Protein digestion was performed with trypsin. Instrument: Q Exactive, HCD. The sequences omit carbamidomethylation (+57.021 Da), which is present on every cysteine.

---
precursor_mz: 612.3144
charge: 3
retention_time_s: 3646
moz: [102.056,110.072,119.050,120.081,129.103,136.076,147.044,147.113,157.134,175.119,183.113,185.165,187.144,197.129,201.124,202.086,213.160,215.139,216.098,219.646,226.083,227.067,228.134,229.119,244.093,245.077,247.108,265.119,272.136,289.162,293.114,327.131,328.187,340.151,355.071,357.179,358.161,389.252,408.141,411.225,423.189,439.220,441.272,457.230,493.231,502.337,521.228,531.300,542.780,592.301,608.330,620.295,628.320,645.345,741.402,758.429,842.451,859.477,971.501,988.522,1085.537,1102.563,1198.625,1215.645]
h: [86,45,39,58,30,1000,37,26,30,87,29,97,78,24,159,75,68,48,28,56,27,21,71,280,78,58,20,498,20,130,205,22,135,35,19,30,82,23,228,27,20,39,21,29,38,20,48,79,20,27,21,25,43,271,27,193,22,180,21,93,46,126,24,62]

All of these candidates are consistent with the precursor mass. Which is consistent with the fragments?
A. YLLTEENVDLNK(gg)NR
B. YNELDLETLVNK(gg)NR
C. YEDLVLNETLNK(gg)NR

YEDLVLNETLNK(gg)NR, listed as C.

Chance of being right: 99%
Ions assigned: y1 (175.12); y2 (289.16); y3 (531.30); y4 (645.35); y5 (758.43); y6 (859.48); y7 (988.52); y8 (1102.56); y9 (1215.65); y9(2+) (608.33); b2 (293.11); b3 (408.14); b4 (521.23); b5 (620.30); y2-17 (272.14); y4-17 (628.32); y5-17 (741.40); y6-17 (842.45); y7-17 (971.50); y8-17 (1085.54); y8-18(2+) (542.78); y9-17 (1198.63); a2 (265.12); a4 (493.23); a5 (592.30); internal LV-28 (185.17); internal TL-28 (187.14); internal TL-18 (197.13); internal DL-28 (201.12); internal LV (213.16); internal TL (215.14); internal NE-28 (216.10); internal NE-18 (226.08); internal ED-18 (227.07); internal LN (228.13); internal DL (229.12); internal NE (244.09); internal ED (245.08); internal DLV (328.19); internal EDL-18 (340.15); internal LNE (357.18); internal EDL (358.16); internal DLVL (441.27); internal EDLV (457.23); immonium E (102.06); immonium Y (136.08)